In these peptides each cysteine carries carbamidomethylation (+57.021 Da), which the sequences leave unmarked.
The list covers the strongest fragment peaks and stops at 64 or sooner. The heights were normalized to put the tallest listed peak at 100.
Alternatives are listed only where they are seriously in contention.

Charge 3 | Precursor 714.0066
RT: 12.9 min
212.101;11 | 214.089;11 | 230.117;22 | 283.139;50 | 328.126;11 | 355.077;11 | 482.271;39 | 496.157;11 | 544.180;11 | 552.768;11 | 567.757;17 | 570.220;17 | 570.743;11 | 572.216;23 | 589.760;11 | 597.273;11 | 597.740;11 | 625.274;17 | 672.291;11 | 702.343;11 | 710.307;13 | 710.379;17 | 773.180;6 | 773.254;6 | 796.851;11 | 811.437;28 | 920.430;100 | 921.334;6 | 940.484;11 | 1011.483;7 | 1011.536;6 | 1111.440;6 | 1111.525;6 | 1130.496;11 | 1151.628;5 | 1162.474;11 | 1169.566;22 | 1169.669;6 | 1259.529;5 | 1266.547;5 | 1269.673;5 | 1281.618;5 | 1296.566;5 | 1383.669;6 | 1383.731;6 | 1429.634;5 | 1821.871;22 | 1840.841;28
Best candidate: AGTAPETEDVGTAETEVPHTK
Probability correct: 0.90
Modified residues: none
Error: +0.6 ppm
Backbone bonds with an ion: 8 of 20
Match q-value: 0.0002
Measured neutral mass: 2138.998 Da
Peak labels:
212.101;11 (b3-H2O) | 214.089;11 (?) | 230.117;22 (b3) | 283.139;50 (b4-H2O) | 328.126;11 (?) | 355.077;11 (?) | 482.271;39 (y4) | 496.157;11 (?) | 544.180;11 (?) | 552.768;11 (?) | 567.757;17 (?) | 570.220;17 (?) | 570.743;11 (?) | 572.216;23 (internal PETED) | 589.760;11 (?) | 597.273;11 (?) | 597.740;11 (?) | 625.274;17 (?) | 672.291;11 (?) | 702.343;11 (?) | 710.307;13 (?) | 710.379;17 (y6) | 773.180;6 (?) | 773.254;6 (?) | 796.851;11 (?) | 811.437;28 (y7) | 920.430;100 (y17++) | 921.334;6 (?) | 940.484;11 (y8) | 1011.483;7 (?) | 1011.536;6 (?) | 1111.440;6 (?) | 1111.525;6 (?) | 1130.496;11 (?) | 1151.628;5 (?) | 1162.474;11 (?) | 1169.566;22 (y11) | 1169.669;6 (?) | 1259.529;5 (?) | 1266.547;5 (?) | 1269.673;5 (?) | 1281.618;5 (?) | 1296.566;5 (?) | 1383.669;6 (y13) | 1383.731;6 (?) | 1429.634;5 (?) | 1821.871;22 (y17-H2O) | 1840.841;28 (?)

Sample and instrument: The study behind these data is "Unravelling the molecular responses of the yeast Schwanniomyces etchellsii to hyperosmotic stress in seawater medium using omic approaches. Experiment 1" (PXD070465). The sample: organism: Schwanniomyces etchellsii; strain: CECT 11406; material: yeast cells. Digested with trypsin. The mass spectrometer was TripleTOF 6600+.